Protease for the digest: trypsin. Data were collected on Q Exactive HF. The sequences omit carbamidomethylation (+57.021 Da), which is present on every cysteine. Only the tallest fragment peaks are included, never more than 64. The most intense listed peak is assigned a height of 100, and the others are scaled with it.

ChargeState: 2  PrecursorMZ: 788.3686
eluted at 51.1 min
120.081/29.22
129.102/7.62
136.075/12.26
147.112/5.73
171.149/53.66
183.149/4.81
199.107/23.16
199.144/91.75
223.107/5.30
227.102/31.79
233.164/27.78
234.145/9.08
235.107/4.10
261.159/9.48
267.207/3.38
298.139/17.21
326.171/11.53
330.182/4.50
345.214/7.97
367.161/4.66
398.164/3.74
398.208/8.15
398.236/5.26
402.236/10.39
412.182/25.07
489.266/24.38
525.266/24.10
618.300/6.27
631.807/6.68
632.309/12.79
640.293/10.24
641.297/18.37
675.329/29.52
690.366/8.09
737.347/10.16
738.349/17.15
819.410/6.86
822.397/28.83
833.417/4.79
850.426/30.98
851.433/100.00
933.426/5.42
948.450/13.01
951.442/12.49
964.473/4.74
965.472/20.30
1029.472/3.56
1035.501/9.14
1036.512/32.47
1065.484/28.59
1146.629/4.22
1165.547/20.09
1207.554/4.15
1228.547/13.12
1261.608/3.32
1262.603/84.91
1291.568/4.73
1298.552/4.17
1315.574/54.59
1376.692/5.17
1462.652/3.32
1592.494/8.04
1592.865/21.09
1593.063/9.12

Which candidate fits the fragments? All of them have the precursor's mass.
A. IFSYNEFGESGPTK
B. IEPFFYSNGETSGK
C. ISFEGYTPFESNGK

A; IFSYNEFGESGPTK. Matched b and y ion counts: 12 for A, 2 for B and 3 for C.

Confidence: very strong, 99%
Assignments: 1315.574 is y12 | 675.329 is y7 | 120.081 is imm F | 822.397 is y8 | 1065.484 is y10 | 233.164 is a2 | 489.266 is y5 | 1228.547 is y11 | 951.442 is y9 | 136.075 is imm Y | 402.236 is y4 | 261.159 is b2 | 345.214 is y3 | 129.102 is y1-H2O | 147.112 is y1 | 933.426 is y9-H2O | 330.182 is b3-H2O | 1298.552 is y12-NH3 | 1462.652 is y13